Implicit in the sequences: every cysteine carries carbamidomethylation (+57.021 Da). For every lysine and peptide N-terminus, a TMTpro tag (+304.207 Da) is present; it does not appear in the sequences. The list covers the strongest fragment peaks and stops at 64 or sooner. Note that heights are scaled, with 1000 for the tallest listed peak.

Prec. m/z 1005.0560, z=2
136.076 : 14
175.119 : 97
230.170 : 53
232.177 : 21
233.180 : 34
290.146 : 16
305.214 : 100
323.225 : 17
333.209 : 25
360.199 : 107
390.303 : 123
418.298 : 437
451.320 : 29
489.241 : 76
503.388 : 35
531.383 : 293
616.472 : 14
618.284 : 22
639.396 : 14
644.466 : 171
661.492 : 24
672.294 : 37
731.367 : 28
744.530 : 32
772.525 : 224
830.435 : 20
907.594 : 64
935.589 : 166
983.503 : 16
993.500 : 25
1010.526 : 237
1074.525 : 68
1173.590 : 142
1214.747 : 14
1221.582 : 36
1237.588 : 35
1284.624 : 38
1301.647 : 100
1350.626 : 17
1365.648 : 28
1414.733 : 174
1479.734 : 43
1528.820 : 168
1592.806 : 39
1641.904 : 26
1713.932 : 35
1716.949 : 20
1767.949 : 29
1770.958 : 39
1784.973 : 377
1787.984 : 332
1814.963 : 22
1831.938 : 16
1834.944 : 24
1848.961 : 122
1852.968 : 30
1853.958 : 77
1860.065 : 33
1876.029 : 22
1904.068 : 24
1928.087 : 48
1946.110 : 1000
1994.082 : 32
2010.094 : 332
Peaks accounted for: {"136.08": "Y immonium", "175.12": "y1", "305.21": "cleaved tag", "360.20": "y3", "390.30": "a1", "418.30": "b1", "489.24": "y4", "503.39": "a2", "531.38": "b2", "616.47": "a3", "618.28": "y5", "644.47": "b3", "731.37": "y6", "744.53": "a4", "772.53": "b4", "830.44": "y7", "907.59": "a5", "935.59": "b5", "1010.53": "y9-CH4SO", "1074.53": "y9", "1173.59": "y10-CH4SO", "1214.75": "b8-CH4SO", "1237.59": "y10", "1301.65": "y11-CH4SO", "1365.65": "y11", "1414.73": "y12-CH4SO"}
Rank 1: LILQYPM[Oxidation]VLEEGQR
How sure: high
Theoretical neutral mass: 2008.0988 Da
Matched intensity: 46%
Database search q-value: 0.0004
Protein match: Elongation factor Tu (TUFM, A0A9F2NV72)
Protein positions: 416-429
Protein's organism: Python bivittatus
Measured neutral mass: 2008.097 Da
Order not shown by the fragments: P6-M7, G12-Q13

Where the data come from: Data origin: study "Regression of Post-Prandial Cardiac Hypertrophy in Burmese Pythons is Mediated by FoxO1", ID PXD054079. Source organism: Python bivittatus. Conditions of this sample: material: heart ventricle tissue; mixed: pooled feeding timepoints (TMT multiplex). Protein cleavage by trypsin. Analysis was carried out on Q Exactive HF-X. These are deconvoluted peaks, so an ion of higher charge, the precursor included, can appear at its 1+ m/z.